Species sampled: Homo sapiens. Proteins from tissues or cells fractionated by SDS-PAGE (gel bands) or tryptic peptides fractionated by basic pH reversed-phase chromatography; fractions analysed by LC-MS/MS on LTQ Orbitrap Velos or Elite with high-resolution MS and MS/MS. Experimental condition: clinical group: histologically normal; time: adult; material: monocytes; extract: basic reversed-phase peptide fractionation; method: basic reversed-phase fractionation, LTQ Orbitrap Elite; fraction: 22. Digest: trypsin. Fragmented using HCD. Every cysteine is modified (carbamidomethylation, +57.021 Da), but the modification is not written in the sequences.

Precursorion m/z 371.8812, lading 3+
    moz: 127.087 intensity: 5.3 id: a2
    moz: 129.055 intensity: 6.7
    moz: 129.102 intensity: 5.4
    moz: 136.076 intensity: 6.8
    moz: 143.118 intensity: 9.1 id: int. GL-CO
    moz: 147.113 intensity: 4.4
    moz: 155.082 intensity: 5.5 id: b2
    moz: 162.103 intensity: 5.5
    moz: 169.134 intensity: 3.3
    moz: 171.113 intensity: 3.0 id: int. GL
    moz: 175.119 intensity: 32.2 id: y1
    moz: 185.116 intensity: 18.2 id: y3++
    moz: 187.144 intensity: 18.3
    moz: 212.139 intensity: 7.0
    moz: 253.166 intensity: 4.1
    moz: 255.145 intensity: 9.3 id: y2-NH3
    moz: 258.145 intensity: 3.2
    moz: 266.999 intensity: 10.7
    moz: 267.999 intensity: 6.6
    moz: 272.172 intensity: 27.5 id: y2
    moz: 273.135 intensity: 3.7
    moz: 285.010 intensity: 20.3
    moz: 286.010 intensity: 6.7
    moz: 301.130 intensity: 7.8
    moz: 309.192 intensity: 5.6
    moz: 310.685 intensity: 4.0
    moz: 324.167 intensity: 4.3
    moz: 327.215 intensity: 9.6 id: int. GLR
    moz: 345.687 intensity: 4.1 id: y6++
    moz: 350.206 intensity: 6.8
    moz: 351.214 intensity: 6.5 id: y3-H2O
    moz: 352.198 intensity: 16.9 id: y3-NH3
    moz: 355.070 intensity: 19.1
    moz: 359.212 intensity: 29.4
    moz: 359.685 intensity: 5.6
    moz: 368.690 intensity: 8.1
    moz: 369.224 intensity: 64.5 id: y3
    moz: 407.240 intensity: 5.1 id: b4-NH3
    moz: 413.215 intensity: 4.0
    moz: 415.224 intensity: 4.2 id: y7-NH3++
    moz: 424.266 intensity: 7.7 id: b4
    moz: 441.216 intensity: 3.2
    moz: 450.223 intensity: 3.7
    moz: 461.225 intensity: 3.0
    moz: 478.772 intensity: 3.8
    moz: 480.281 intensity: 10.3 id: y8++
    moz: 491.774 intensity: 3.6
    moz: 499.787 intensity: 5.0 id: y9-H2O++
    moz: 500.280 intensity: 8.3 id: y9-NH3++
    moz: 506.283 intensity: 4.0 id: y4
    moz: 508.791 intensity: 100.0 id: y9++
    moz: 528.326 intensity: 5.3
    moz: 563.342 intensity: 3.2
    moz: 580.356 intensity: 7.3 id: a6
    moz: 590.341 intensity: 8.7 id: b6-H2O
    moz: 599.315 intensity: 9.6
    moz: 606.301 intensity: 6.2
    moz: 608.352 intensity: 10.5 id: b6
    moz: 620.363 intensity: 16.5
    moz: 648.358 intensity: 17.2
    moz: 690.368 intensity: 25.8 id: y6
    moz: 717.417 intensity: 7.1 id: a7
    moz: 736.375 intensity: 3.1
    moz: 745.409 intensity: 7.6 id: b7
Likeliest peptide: PGLRPSHPPR
Certainty: firm
Formula: C49H80N18O12; Share of listed intensity explained: 60%; Backbone bonds with an ion: 7 of 9; Protein: PML-RARA-regulated adapter molecule 1 (PRAM1, Q96QH2); Location: 431-440; Protein's organism: Homo sapiens; Observed mass: 1112.622 Da; Stretches of unproven order: L3-R4, P5-S6